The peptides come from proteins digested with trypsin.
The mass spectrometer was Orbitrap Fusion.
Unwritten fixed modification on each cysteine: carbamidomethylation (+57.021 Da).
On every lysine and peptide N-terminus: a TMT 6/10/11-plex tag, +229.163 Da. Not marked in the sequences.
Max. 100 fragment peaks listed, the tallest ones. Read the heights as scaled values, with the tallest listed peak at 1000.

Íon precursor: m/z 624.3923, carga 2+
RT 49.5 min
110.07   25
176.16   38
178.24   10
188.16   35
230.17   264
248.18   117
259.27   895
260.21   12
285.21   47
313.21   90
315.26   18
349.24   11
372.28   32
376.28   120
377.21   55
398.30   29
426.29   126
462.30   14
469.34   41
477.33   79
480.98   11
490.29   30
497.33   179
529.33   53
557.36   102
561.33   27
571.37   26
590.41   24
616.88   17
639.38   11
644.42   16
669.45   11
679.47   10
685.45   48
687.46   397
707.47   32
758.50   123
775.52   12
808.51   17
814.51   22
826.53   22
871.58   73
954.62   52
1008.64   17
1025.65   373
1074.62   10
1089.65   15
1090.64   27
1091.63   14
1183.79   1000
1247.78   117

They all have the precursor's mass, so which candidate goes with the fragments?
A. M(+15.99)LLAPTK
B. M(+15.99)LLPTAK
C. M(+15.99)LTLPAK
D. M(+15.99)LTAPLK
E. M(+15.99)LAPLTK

The answer is E. Ion matches (b and y): 6 for A, 5 for B, 5 for C, 5 for D and 9 for E.

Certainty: 0.99
Peak identities: y1 +K 376.28, y2 +T 477.33, y3 +L 590.41, y4 +P 687.46, y5 +A 758.50, y6 +L 871.58, b1 +M(+15.99) 377.21, b2 +L 490.29, b3 +A 561.33, y4-H2O 669.45, b2-CH4SO 426.29, b3-CH4SO 497.33, b5-CH4SO 707.47, b6-CH4SO 808.51, a2 462.30, precursor 1247.78, cleaved tag 230.17